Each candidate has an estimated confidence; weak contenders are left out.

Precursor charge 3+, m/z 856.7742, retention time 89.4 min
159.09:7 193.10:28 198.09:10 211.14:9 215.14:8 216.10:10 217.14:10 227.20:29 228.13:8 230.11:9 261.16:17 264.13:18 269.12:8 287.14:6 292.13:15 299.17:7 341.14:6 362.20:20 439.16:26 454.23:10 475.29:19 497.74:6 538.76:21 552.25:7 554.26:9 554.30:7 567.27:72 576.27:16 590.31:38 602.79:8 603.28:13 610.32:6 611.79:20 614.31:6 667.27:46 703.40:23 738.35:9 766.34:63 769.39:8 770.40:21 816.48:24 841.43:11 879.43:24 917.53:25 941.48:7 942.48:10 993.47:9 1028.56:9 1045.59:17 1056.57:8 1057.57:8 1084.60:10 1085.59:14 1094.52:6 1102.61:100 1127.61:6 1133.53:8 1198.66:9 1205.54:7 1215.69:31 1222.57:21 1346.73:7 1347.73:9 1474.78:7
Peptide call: [Carbamidomethyl]-YAM[Oxidation]LDVLNTGAMIGQTLIDLTNK
Match probability: 70%
Next best: -
Neutral mass: 2567.301 Da
What each peak is: 261.16 [y2], 362.20 [y3], 475.29 [y4], 590.31 [y5], 703.40 [y6], 816.48 [y7], 917.53 [y8], 1045.59 [y9], 1102.61 [y10], 1215.69 [y11], 1346.73 [y12], 1474.78 [y14], 292.13 [b2], 439.16 [b3], 552.25 [b4], 667.27 [b5], 766.34 [b6], 879.43 [b7], 993.47 [b8], 1094.52 [b9], 1222.57 [b11], 1028.56 [y9-NH3], 1084.60 [y10-H2O], 1085.59 [y10-NH3], 1198.66 [y11-NH3], 1056.57 [y20-H2O++], 603.28 [b5-CH4SO], 1133.53 [b10-H2O], 1205.54 [b11-NH3], 193.10 [a1], 264.13 [a2], 738.35 [a6], 198.09 [internal-NT-H2O], 215.14 [internal-TL], 216.10 [internal-NT], 228.13 [internal-LN], 230.11 [internal-QT], 269.12 [internal-GQT-H2O], 287.14 [internal-GQT], 299.17 [internal-IGQ], 1347.73 [y12 isotope]

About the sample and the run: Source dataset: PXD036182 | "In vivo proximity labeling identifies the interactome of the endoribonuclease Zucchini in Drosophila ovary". This one is from Drosophila melanogaster. Enzymatic digestion was performed using trypsin. Acquisition: HCD on Orbitrap Eclipse.